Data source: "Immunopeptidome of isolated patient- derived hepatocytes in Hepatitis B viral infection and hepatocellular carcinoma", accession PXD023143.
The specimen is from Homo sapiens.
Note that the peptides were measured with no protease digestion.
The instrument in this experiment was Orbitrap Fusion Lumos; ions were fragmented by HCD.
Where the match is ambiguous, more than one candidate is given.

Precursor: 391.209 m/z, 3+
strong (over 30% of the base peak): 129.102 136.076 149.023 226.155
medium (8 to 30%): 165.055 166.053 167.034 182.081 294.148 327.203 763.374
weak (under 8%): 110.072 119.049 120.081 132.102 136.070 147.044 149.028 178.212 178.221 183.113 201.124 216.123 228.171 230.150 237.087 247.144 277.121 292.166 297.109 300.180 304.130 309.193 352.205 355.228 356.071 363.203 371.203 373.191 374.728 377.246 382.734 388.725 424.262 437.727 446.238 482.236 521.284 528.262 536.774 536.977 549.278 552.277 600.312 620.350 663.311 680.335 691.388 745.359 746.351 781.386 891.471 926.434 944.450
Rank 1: VKYTQRVDY
Confidence: 0.99
Formula: C53H82N14O16 | Calculated mass: 1170.6033 Da | Backbone bonds with an ion: 8 of 8 | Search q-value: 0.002 | Precursor neutral mass: 1170.605 Da | Residues the ladder does not order: none
Explained peaks: Imm-Y 136.076, y6-H2O 763.374, y1 182.081, y6 781.386, y7 944.450, b2 228.171, y2 297.109, y4 552.277, y5-NH3 663.311, y5 680.335, y8-NH3++ 528.262, y7-H2O 926.434, y8++ 536.774, b6++ 388.725